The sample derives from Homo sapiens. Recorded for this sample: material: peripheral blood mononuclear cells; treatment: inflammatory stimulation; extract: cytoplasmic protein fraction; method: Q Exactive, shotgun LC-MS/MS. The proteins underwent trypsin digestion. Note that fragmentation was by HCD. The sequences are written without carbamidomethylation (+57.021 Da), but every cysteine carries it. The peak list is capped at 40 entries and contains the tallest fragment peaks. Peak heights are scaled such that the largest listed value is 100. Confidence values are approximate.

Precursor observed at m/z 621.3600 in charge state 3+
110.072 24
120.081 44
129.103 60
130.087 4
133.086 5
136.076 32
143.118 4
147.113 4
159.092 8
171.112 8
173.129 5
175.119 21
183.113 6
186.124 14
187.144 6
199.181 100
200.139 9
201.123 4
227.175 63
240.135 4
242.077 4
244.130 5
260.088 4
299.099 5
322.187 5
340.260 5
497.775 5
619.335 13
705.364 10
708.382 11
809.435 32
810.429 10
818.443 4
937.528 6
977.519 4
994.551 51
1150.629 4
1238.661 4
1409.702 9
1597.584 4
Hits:
1. LLLIGDSGVGKTCLLFR (99%)
Molecular formula: C84H144N22O23S | Calculated monoisotopic mass: 1861.0495 Da | Share of listed intensity explained: 69% | Organism: Homo sapiens | Order not fixed by the main ion series: G5-D6, G8-V9, C13-L15
Peak identities:
* 175.119 = y1
* 322.187 = y2
* 708.382 = y5
* 809.435 = y6
* 937.528 = y7
* 994.551 = y8
* 497.775 = y8++
* 1150.629 = y10
* 619.335 = y11++
* 1409.702 = y13
* 705.364 = y13++
* 818.443 = y15++
* 227.175 = b2
* 340.260 = b3
* 977.519 = y8-NH3
* 199.181 = a2
* 143.118 = IG-CO internal
* 171.112 = IG internal
* 186.124 = GK internal
* 242.077 = GDS-H2O internal
* 244.130 = SGV internal
* 260.088 = GDS internal
* 120.081 = imm. F